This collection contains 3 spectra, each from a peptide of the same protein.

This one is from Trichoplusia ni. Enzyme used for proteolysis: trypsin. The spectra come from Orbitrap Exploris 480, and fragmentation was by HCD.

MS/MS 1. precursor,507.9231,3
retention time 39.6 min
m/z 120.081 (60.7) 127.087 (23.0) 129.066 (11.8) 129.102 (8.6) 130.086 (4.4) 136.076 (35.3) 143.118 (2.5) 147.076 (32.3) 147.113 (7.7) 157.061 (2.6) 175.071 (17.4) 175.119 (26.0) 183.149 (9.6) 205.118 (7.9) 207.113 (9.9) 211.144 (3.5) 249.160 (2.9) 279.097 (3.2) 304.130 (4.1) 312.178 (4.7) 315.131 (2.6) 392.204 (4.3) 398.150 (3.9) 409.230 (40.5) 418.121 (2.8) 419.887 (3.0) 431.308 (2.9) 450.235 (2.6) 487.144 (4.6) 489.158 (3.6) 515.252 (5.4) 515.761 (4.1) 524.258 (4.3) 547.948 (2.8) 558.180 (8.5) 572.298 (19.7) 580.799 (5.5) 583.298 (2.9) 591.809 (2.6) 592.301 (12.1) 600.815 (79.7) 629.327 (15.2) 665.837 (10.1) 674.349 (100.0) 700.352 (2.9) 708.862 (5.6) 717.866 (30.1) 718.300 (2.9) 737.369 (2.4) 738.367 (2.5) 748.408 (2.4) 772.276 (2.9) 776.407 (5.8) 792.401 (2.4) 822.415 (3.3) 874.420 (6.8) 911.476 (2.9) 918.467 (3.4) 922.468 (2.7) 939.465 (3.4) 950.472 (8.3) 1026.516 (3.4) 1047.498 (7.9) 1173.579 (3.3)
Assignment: SSFGLRSSQYPHR
Chance of being right: 0.99
Alternatives: none
Ions assigned: imm. F (120.081) | imm. Y (136.076) | a2 (147.076) | b2-H2O (157.061) | b2 (175.071) | y1 (175.119) | y3++ (205.118) | b3-H2O (304.130) | y2 (312.178) | y3-NH3 (392.204) | y3 (409.230) | y8++ (515.761) | y4 (572.298) | y10-H2O++ (591.809) | y10-NH3++ (592.301) | y10++ (600.815) | y11-NH3++ (665.837) | y11++ (674.349) | y5 (700.352) | y12-H2O++ (708.862) | y12++ (717.866) | b8 (822.415) | y7 (874.420) | a9 (922.468) | b9 (950.472)

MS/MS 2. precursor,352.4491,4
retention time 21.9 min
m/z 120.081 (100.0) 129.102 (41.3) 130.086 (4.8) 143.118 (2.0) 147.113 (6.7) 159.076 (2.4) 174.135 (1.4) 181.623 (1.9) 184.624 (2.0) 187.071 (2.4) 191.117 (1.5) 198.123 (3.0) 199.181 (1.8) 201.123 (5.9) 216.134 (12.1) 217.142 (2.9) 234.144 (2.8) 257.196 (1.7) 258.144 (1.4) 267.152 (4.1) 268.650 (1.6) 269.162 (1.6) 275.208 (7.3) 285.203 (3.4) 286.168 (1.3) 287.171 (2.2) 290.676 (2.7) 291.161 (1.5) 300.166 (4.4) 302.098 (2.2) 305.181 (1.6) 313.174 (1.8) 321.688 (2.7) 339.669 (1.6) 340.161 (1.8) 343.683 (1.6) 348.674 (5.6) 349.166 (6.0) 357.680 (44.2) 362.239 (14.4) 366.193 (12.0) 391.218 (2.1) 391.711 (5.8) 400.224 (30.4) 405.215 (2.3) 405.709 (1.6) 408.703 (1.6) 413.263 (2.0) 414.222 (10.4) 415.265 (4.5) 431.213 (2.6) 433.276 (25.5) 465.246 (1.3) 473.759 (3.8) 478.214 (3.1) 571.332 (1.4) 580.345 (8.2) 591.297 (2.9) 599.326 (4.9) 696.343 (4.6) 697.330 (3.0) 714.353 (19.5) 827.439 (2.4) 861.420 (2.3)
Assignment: RKQGEDIFASKK
Chance of being right: 0.99
Alternatives: none
Ions assigned: imm. F (120.081) | y1-H2O (129.102) | y1-NH3 (130.086) | y1 (147.113) | int(AS) (159.076) | y3++ (181.623) | int(GE) (187.071) | int(SK-H2O) (198.123) | int(SK) (216.134) | y4++ (217.142) | y2-H2O (257.196) | int(ASK-H2O) (269.162) | y2 (275.208) | b2 (285.203) | int(ASK) (287.171) | y5++ (290.676) | b5-H2O++ (291.161) | b5++ (300.166) | int(GED) (302.098) | y8+++ (313.174) | b6-H2O++ (348.674) | b6-NH3++ (349.166) | b6++ (357.680) | y3 (362.239) | b7-H2O++ (405.215) | b7-NH3++ (405.709) | b3 (413.263) | b7++ (414.222) | y4-H2O (415.265) | y4 (433.276) | a5 (571.332) | y5 (580.345) | b5 (599.326) | b6-H2O (696.343) | b6-NH3 (697.330) | b6 (714.353) | b7 (827.439)

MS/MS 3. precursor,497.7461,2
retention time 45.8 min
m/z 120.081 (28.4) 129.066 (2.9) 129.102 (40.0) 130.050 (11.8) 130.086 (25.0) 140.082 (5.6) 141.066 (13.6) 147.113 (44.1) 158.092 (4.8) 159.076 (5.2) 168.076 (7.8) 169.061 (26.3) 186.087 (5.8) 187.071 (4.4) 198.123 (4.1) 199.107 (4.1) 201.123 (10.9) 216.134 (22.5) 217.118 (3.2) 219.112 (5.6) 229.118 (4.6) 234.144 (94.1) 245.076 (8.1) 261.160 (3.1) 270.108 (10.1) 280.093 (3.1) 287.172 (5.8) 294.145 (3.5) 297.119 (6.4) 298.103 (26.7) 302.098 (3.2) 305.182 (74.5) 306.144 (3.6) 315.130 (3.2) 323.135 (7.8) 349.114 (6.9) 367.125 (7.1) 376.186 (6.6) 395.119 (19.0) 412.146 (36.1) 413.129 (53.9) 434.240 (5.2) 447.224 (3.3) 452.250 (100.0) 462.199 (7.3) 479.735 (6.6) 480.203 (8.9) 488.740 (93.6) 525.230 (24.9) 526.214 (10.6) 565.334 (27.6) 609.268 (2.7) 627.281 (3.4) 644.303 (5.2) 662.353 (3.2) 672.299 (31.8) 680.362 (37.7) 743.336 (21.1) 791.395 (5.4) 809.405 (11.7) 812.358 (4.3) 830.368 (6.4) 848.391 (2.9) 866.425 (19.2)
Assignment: QGEDIFASK
Chance of being right: 0.99
Alternatives: none
Ions assigned: imm. F (120.081) | y1-H2O (129.102) | y1-NH3 (130.086) | int(AS-H2O) (141.066) | y1 (147.113) | a2 (158.092) | int(AS) (159.076) | b2-H2O (168.076) | b2-NH3 (169.061) | b2 (186.087) | int(GE) (187.071) | int(DI-CO) (201.123) | y2-H2O (216.134) | y2-NH3 (217.118) | int(FA) (219.112) | int(DI) (229.118) | y2 (234.144) | int(ED) (245.076) | int(IF) (261.160) | y3-H2O (287.172) | b3-H2O (297.119) | b3-NH3 (298.103) | int(GED) (302.098) | y3 (305.182) | int(FAS) (306.144) | b3 (315.130) | int(DIF) (376.186) | b4-H2O (412.146) | b4-NH3 (413.129) | y4-H2O (434.240) | int(DIFA) (447.224) | y4 (452.250) | prec-H2O++ (488.740) | b5-H2O (525.230) | b5-NH3 (526.214) | y5 (565.334) | y6-H2O (662.353) | b6-H2O (672.299) | y6 (680.362) | b7-H2O (743.336) | y7-H2O (791.395) | y7 (809.405) | b8-H2O (830.368) | y8 (866.425)

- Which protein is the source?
  Large ribosomal subunit protein eL6 (LOC113503104, A0A7E5WJ27).

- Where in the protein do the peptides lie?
  RKQGEDIFASKK (207-218), QGEDIFASK (209-217), SSFGLRSSQYPHR (257-269).

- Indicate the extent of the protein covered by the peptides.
  The peptides include 25 of the 272 residues of the protein (9%).